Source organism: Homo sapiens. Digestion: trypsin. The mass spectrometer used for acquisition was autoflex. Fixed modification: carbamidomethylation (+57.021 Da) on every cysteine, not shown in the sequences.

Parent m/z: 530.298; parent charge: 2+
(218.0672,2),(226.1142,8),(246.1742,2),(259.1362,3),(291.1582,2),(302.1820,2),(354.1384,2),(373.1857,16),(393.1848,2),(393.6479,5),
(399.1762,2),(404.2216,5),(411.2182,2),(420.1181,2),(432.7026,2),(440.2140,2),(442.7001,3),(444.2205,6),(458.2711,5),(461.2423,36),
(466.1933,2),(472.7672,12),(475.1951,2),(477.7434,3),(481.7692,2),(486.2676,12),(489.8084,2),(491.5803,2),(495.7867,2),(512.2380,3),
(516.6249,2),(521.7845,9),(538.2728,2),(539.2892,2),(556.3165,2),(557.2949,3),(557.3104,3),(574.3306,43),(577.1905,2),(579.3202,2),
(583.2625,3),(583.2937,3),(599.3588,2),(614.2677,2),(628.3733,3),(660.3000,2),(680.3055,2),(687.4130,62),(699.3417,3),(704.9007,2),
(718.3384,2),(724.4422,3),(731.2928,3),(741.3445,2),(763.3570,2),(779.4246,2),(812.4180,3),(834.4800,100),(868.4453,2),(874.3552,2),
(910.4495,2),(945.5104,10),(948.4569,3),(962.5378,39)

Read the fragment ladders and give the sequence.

In neutral form, the 2+ precursor at m/z 530.298 has a mass of 1058.581 Da.

y ions read from the C-terminal end; the starting point is water plus a proton (19.018):
y ion 404.2216: +385.2038 = an unresolved gap
y ion 461.2423: +57.0207 = G
y ion 574.3306: +113.0883 = L/I
y ion 687.4130: +113.0824 = L/I
y ion 834.4800: +147.0670 = F
y ion 962.5378: +128.0578 = Q
What is left from the last y ion to MH+: 97.05 = P

b-ion series, N-terminus onward, starting at 1.007 (a proton):
b2 226.1142: +225.1069 = a mass that would fit P + Q
b3 373.1857: +147.0715 = F
b4 486.2676: +113.0819 = L/I
b5 599.3588: +113.0912 = L/I

Sequence with mass gaps: PQFLLG[gap 385.2038]. L is written for L/I.

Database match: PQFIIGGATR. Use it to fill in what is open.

- GATR: calculated 385.207, observed 385.2038
Its calculated mass is 1058.587 Da, and the precursor gives 1058.581.

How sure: very strong
Annotated peaks: 226.1142 (b_2); 259.1362 (y_2-NH3); 373.1857 (b_3); 404.2216 (y_4); 444.2205 (y_5-NH3); 458.2711 (a_4); 461.2423 (y_5); 472.7672 (y_9-H2O++); 481.7692 (y_9++); 486.2676 (b_4); 521.7845 (prec-NH3++); 556.3165 (y_6-H2O); 557.3104 (y_6-NH3); 574.3306 (y_6); 599.3588 (b_5); 687.4130 (y_7); 834.4800 (y_8); 868.4453 (b_9-NH3); 945.5104 (y_9-NH3); 962.5378 (y_9)